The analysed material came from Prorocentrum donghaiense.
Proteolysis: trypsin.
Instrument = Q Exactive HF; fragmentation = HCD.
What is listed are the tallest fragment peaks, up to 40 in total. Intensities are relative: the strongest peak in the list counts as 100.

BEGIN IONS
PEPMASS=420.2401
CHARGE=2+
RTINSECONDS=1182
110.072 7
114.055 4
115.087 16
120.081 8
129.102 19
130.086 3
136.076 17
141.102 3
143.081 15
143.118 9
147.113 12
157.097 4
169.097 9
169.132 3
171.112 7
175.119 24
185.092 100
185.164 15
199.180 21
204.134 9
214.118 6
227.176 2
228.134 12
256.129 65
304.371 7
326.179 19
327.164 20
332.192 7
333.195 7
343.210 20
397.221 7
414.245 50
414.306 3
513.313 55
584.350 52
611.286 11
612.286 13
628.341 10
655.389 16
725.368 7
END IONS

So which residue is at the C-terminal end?
It is arginine (R).

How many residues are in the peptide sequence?
A total of 9 residues.

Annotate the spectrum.
y1: 175.12
y3: 343.21
y4: 414.25
y5: 513.31
y6: 584.35
y7: 655.39
b1: 114.06
b2: 185.09
b3: 256.13
b4: 327.16
y3-17: 326.18
y4-17: 397.22
a2: 157.10
a3: 228.13
AA-28 internal: 115.09
AP-28 internal: 141.10
AA internal: 143.08
AV-28 internal: 143.12
AP internal: 169.10
AV internal: 171.11
AAA internal: 214.12

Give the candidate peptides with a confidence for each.
[Acetyl]-AAAAVAPAR
Confidence: 99%
Not ruled out: nothing close

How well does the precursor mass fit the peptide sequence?
Theory gives m/z 420.2403; the error is then -0.5 ppm.

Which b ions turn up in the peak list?
b1, b2, b3 and b4.

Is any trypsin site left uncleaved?
No site was missed.